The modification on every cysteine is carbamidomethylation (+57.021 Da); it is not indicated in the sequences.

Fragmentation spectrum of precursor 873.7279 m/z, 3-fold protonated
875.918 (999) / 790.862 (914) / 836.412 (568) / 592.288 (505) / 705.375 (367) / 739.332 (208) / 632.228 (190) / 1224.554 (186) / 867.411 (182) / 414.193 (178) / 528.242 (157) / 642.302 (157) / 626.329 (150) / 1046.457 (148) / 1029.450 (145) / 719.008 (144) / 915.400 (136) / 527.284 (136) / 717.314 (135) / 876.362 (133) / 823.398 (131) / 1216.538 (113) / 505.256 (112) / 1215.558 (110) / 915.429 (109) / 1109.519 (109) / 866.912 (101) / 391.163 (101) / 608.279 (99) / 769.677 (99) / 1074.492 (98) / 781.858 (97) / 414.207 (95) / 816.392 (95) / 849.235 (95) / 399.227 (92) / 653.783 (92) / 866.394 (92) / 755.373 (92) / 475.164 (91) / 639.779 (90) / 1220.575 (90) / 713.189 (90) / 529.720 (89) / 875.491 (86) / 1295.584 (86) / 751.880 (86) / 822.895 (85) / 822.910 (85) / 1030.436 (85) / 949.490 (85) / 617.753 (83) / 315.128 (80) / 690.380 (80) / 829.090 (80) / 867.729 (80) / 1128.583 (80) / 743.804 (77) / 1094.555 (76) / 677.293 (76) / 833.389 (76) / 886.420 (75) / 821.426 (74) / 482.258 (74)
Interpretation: YMN(+0.98)GHSDVVMGLVSVNCESLHNR [40%]; YMNGHSDVVMGLVSVNCESLHNR via the M+1 peak [5%]
Observed mass: 2618.162 Da
Peak annotations (best match): y5 626.329, y6 +E 755.373, y7 +C 915.400, y8 +N 1029.450, y10 +SV 1215.558, y10^2+ 608.279, p-H2O^3+ 867.729

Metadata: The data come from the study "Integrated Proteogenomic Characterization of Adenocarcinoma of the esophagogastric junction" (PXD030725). Sample source (organism): Homo sapiens. Sample details: material: esophagogastric junction tissue. Proteins were digested with trypsin. The mass spectrometer used for acquisition was autoflex.